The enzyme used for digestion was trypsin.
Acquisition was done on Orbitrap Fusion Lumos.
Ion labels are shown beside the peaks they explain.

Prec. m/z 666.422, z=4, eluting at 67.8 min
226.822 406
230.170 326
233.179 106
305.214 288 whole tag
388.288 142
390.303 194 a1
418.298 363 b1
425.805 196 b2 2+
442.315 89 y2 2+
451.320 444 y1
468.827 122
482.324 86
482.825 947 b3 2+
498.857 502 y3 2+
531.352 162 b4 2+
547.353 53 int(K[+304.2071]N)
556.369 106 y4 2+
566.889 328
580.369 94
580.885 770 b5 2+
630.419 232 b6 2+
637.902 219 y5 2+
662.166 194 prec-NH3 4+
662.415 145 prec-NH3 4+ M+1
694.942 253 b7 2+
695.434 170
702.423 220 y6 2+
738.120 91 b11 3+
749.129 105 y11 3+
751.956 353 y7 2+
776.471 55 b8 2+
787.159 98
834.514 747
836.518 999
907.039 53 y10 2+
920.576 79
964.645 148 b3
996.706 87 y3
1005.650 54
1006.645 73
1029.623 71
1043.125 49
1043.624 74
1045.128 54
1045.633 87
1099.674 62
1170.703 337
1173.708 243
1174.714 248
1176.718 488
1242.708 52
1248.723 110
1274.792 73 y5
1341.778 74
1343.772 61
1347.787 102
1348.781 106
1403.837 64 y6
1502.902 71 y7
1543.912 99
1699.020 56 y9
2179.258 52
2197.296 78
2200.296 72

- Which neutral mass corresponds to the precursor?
  Subtract 1.00728 from the m/z and multiply the result by 4: 2661.659 Da.

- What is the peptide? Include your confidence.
  [+304.2071]-IK[+304.2071]NPVVEYDLK[+304.2071]K[+304.2071], probability 0.99

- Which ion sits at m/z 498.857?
  Ion: y3 2+. m/z: 498.857. Corresponds to the last 3 residues (LKK), charge 2+.

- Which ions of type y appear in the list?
  y1, y2, y3, y4, y5, y6, y7, y9, y10 and y11.

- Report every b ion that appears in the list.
  b1, b2, b3, b4, b5, b6, b7, b8 and b11.